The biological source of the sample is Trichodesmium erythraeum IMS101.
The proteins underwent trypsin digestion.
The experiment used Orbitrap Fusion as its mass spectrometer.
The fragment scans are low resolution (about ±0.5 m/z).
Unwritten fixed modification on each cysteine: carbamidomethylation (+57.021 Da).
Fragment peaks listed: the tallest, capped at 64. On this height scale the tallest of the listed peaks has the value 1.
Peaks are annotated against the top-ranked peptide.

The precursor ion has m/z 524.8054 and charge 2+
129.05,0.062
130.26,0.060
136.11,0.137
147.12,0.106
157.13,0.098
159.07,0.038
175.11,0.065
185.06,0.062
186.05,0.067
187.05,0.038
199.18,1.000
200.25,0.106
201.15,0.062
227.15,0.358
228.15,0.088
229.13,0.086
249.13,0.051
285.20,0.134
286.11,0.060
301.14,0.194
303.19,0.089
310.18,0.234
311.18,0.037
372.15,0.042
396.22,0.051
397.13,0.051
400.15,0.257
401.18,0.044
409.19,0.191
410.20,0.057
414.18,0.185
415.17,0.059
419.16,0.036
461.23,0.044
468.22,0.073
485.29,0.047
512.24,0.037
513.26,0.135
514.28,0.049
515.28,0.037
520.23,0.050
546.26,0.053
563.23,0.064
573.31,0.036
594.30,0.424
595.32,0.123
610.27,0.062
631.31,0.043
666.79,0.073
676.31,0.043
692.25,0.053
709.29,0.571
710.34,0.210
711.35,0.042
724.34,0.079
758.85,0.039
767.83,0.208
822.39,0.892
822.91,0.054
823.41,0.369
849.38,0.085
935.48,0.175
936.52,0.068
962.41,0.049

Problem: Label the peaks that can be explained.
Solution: 199.18: a2+, 822.39: y7+, 709.29: y6+, 594.30: y5+, 227.15: b2+, 310.18: y2+, 710.34: y6+ 13C, 409.19: y3+, 935.48: y8+, 136.11: Imm-Y, 595.32: y5+ 13C, 147.12: y1+, 468.22: y8++, 936.52: y8+ 13C, 129.05: y1-H2O+, 410.20: y3+ 13C, 692.25: y6-NH3+, 520.23: y4-NH3+, 512.24: b5+

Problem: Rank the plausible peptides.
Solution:
#1 LLIDGQVYK - 99%

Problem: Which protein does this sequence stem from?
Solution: Transposase (Tery_3743, Q10Y78), residues 307 to 315.

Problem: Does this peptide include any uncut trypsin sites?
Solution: No missed sites.

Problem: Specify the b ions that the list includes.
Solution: b2 and b5.